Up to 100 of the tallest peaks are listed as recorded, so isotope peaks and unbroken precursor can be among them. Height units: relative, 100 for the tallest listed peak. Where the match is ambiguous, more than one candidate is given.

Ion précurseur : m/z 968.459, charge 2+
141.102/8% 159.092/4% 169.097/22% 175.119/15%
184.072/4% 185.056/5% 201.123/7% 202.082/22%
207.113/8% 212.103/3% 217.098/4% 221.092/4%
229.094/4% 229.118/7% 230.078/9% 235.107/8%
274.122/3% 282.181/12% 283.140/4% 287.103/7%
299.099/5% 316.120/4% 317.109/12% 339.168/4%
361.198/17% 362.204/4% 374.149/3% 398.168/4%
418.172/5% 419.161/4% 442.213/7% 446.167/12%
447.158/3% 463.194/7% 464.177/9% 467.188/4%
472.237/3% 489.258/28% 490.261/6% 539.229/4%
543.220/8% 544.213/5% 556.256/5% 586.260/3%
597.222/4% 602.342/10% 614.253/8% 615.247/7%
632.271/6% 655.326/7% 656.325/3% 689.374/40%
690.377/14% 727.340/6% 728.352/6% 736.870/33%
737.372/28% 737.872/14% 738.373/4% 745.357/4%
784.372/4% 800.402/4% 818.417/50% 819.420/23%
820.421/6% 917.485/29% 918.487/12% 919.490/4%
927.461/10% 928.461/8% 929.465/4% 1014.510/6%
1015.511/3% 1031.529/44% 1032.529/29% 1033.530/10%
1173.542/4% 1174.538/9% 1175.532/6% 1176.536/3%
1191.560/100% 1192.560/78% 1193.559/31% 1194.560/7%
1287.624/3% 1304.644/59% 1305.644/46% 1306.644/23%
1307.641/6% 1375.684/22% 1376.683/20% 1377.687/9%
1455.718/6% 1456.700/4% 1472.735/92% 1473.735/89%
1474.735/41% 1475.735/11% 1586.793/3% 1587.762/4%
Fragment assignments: [(141.102, "PA-CO internal"), (159.092, "W immonium"), (169.097, "PA internal"), (175.119, "y1+"), (184.072, "SN-H2O internal"), (201.123, "SI internal"), (202.082, "SN internal"), (207.113, "a2+"), (217.098, "b2-H2O+"), (229.118, "VE internal"), (230.078, "NN[Deamidated] internal"), (235.107, "b2+"), (274.122, "LC[Carbamidomethyl] internal"), (282.181, "PAL internal"), (299.099, "SNN[Deamidated]-H2O internal"), (317.109, "SNN[Deamidated] internal"), (361.198, "y2+"), (362.204, "y2+ M+1"), (374.149, "C[Carbamidomethyl]NV internal"), (398.168, "NN[Deamidated]PA internal"), (442.213, "PALC[Carbamidomethyl] internal"), (446.167, "b4-H2O+"), (464.177, "b4+"), (489.258, "y3+"), (490.261, "y3+ M+1"), (543.220, "b5-H2O+"), (556.256, "PALC[Carbamidomethyl]N internal"), (602.342, "y4+"), (614.253, "b6-H2O+"), (615.247, "b6-NH3+"), (632.271, "b6+"), (655.326, "PALC[Carbamidomethyl]NV internal"), (656.325, "PALC[Carbamidomethyl]NV internal M+1"), (689.374, "y5+"), (690.377, "y5+ M+1"), (727.340, "b7-H2O+"), (736.870, "y12++"), (737.372, "y12++ M+1"), (737.872, "y12++ M+2"), (738.373, "y12++ M+3"), (745.357, "b7+"), (800.402, "y6-H2O+"), (818.417, "y6+"), (819.420, "y6+ M+1"), (820.421, "y6+ M+2"), (917.485, "y7+"), (918.487, "y7+ M+1"), (919.490, "y7+ M+2"), (1014.510, "y8-NH3+"), (1015.511, "y8-NH3+ M+1"), (1031.529, "y8+"), (1032.529, "y8+ M+1"), (1033.530, "y8+ M+2"), (1173.542, "y9-H2O+"), (1174.538, "y9-NH3+"), (1175.532, "y9-NH3+ M+1"), (1176.536, "y9-NH3+ M+2"), (1191.560, "y9+"), (1192.560, "y9+ M+1"), (1193.559, "y9+ M+2"), (1194.560, "y9+ M+3"), (1287.624, "y10-NH3+"), (1304.644, "y10+"), (1305.644, "y10+ M+1"), (1306.644, "y10+ M+2"), (1307.641, "y10+ M+3"), (1375.684, "y11+"), (1376.683, "y11+ M+1"), (1377.687, "y11+ M+2"), (1455.718, "y12-NH3+"), (1472.735, "y12+"), (1473.735, "y12+ M+1"), (1474.735, "y12+ M+2"), (1475.735, "y12+ M+3"), (1587.762, "y13+")]
Match: FSNN[Deamidated]PALC[Carbamidomethyl]NVESIQWR [high]
Modified residues: deamidation on N4 and carbamidomethylation on C8
Backbone bonds with an ion: 14 of 15
Protein: Epidermal growth factor receptor (EGFR, P00533)
Residues: 150-165
Species: Homo sapiens
Residues whose order the peaks leave open: F1-S2

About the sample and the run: The sample originates from Homo sapiens. The sample: material: cells; genotype: wild type EGFR; extract: EGFR immunoprecipitate; method: AP-MS, Q Exactive. The protease used was trypsin. The fragments were produced by HCD.